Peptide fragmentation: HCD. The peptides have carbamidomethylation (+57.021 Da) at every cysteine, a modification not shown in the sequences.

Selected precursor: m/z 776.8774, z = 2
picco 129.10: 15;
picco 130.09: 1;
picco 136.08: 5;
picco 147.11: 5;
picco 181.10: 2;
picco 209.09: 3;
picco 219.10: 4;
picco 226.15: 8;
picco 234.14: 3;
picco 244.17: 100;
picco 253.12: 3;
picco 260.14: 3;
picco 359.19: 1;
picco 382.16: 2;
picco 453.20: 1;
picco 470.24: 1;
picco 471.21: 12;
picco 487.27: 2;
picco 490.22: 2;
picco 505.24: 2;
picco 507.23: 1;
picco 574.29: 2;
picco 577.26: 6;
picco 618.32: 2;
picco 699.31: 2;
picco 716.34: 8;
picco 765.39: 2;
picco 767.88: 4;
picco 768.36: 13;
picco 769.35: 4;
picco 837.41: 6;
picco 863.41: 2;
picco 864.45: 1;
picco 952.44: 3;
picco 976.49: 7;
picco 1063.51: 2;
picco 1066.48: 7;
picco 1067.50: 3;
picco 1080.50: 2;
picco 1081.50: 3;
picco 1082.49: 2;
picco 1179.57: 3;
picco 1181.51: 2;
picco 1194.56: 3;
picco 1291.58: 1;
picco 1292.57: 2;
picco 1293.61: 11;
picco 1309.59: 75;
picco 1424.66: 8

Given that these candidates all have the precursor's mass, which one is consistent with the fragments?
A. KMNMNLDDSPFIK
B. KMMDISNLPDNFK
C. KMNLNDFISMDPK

Which one? C, KMNLNDFISMDPK.

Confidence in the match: very high
Interpreted peaks:
- 129.10: y1-H2O
- 130.09: y1-NH3
- 147.11: y1
- 226.15: y2-H2O
- 244.17: y2
- 260.14: b2
- 359.19: y3
- 470.24: b4-NH3
- 487.27: b4
- 577.26: y5
- 699.31: b6-NH3
- 716.34: b6
- 767.88: prec-H2O++
- 768.36: prec-NH3++
- 837.41: y7
- 863.41: b7
- 952.44: y8
- 976.49: b8
- 1066.48: y9
- 1179.57: y10
- 1194.56: b10
- 1291.58: b11-H2O
- 1292.57: b11-NH3
- 1293.61: y11
- 1309.59: b11
- 1424.66: y12